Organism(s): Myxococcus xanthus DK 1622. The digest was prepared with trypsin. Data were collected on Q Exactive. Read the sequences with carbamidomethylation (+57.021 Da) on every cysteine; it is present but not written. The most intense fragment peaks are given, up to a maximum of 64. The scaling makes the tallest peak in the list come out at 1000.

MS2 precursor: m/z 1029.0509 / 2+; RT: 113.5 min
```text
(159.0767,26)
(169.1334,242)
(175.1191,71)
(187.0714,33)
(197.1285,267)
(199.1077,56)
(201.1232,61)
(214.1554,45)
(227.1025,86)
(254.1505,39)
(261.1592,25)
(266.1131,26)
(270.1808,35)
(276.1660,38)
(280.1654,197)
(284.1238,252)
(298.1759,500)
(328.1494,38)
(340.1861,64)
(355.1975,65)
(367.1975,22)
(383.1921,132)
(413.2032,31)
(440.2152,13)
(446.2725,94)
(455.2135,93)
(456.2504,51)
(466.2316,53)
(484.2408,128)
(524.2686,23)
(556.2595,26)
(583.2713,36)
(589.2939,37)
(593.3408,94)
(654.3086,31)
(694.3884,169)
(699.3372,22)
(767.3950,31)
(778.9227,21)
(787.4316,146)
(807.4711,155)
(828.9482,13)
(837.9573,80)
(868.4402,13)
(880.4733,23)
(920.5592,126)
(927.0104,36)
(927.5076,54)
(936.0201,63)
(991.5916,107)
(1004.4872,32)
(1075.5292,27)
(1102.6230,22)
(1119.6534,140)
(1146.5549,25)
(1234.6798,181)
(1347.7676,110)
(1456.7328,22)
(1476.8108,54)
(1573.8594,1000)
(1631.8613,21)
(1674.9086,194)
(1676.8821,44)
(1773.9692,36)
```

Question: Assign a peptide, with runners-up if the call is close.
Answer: DAPVTPELDQALLTFGLTR (near certain, 99%)

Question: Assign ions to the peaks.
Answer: 1573.8594 = y14, 298.1759 = int. PVT, 197.1285 = int. PV, 284.1238 = b3, 169.1334 = int. PV-CO, 280.1654 = int. PVT-H2O, 1674.9086 = y15, 1234.6798 = y11, 694.3884 = y6, 807.4711 = y7, 787.4316 = y14²⁺, 1119.6534 = y10, 383.1921 = b4, 484.2408 = b5, 920.5592 = y8, 1347.7676 = y12, 991.5916 = y9, 593.3408 = y5, 446.2725 = y4, 455.2135 = int. PELD, 227.1025 = int. PE, 837.9573 = y15²⁺, 175.1191 = y1, 355.1975 = a4, 340.1861 = int. PEL, 936.0201 = y17²⁺, 201.1232 = int. VT, 199.1077 = int. TP, 1476.8108 = y13, 927.5076 = y17-NH3²⁺, 466.2316 = b5-H2O, 328.1494 = int. TPE, 276.1660 = y2, 583.2713 = int. PELDQ, 927.0104 = y17-H2O²⁺, 1773.9692 = y16, 187.0714 = b2, 654.3086 = int. PELDQA, 159.0767 = a2, 266.1131 = b3-H2O, 524.2686 = int. PVTPE, 1102.6230 = y10-NH3, 778.9227 = y14-NH3²⁺, 828.9482 = y15-H2O²⁺